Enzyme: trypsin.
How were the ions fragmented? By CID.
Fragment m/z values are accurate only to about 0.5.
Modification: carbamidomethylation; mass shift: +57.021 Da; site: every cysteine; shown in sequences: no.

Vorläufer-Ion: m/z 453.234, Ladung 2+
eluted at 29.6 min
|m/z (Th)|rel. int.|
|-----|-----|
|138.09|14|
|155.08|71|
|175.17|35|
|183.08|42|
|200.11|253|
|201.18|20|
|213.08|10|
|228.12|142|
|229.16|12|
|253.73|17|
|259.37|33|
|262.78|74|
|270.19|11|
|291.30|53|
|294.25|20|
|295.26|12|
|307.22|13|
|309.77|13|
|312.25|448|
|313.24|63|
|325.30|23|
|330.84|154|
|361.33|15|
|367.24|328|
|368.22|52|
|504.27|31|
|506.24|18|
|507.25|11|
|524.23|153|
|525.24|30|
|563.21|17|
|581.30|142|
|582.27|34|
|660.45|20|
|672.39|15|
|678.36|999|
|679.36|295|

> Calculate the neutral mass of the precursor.
Evaluating 2 × (m/z − 1.00728) gives 904.453 Da.

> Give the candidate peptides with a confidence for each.
NLPGPDHR (99%)

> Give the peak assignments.
y1 175.17, a2 200.11, b2 228.12, y4(2+) 262.78, y5(2+) 291.30, y2 312.25, b3 325.30, y6-H2O(2+) 330.84, y4 524.23, y4 iso1 525.24, y5 581.30, y5 iso1 582.27, y6-H2O 660.45, y6 678.36, y6 iso1 679.36